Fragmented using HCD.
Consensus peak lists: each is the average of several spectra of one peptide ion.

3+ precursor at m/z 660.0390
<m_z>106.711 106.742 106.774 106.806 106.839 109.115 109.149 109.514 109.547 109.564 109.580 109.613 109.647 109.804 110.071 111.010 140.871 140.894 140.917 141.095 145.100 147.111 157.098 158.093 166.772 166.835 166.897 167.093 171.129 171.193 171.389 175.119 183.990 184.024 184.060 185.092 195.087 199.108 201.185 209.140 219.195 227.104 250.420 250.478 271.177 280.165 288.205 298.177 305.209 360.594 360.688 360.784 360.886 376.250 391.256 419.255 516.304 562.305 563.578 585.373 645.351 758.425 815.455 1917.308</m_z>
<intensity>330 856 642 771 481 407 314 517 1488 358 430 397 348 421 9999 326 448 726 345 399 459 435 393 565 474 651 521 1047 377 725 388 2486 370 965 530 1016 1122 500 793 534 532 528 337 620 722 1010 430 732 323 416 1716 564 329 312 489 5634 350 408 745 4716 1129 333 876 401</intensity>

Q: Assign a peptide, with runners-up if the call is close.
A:
#1 (+304.21)-NPELGHVLNDPSILR - 99%

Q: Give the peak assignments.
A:
* 175.119 = y1
* 288.205 = y2
* 585.373 = y5
* 419.255 = b1
* 516.304 = b2
* 645.351 = b3
* 758.425 = b4
* 815.455 = b5
* 158.093 = y1-17
* 271.177 = y2-17
* 391.256 = a1
* 157.098 = internal PS-28
* 167.093 = internal GH-28
* 185.092 = internal PS
* 195.087 = internal GH
* 199.108 = internal PE-28
* 227.104 = internal PE
* 280.165 = internal PSI-18
* 298.177 = internal PSI
* 110.071 = imm. H
* 305.209 = tag ion

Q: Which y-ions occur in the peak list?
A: y1, y2 and y5.

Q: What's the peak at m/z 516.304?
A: m/z: 516.304 | Ion: b2 | Description: the first 2 residues (NP), charge 1+